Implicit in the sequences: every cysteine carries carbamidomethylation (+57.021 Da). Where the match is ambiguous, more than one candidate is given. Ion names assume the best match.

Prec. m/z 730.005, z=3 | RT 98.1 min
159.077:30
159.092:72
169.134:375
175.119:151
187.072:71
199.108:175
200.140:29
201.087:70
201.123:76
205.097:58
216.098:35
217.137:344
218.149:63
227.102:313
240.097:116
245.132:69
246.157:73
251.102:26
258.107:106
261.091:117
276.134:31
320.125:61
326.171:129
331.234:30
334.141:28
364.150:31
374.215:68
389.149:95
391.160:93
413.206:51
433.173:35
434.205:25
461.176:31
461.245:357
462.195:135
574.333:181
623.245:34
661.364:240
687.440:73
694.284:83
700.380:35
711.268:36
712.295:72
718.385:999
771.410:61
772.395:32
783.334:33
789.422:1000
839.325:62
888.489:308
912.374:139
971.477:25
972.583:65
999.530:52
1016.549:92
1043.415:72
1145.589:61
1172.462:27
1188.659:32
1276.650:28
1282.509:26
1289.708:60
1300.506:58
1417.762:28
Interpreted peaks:
  175.119 y1 +R
  246.157 y2 +A
  374.215 y3 +Q
  461.245 y4 +S
  574.333 y5 +L
  661.364 y6 +S
  718.385 y7 +G
  789.422 y8 +A
  888.489 y9 +V
  1016.549 y10 +Q
  1145.589 y11 +E
  1276.650 y12 +M
  187.072 b2 +AD
  334.141 b3 +F
  391.160 b4 +G
  462.195 b5 +A
  712.295 b7 +SY
  783.334 b8 +A
  912.374 b9 +E
  1043.415 b10 +M
  1172.462 b11 +E
  1300.506 b12 +Q
  700.380 y7-H2O
  771.410 y8-H2O
  772.395 y8-NH3
  999.530 y10-NH3
  694.284 b7-H2O
  1282.509 b12-H2O
  159.077 a2
  434.205 a5
  201.087 int AE
  201.123 int SL
  205.097 int FG
  216.098 int SQ
  240.097 int EQ-H2O
  251.102 int SY
  258.107 int EQ
  261.091 int EM
  276.134 int FGA
  320.125 int DFG
  364.150 int YAE
  389.149 int MEQ
Putative peptide: ADFGASYAEMEQVAGSLSQAR 99%
Modified residues: none; Formula: C92H142N26O34S; Calculated mass: 2186.9902 Da; Backbone bonds with an ion: 18 of 20; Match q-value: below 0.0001; Protein match: WXG100 family type VII secretion target (MLI01_16300, A0A4Y4B7P8); Precursor neutral mass: 2186.993 Da
Likely interfering peptide: IMPEVSLQTSEWVLKDLAK [z=3] - y2 218.149, b2 245.132, y3 331.234, y6 687.440, y8 972.583, y10 1188.659, y11 1289.708, y12 1417.762

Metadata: The sample comes from Microbacterium sp. Sample conditions: strain: HG3. Enzymatic digestion was performed using trypsin. Recorded on Q Exactive HF.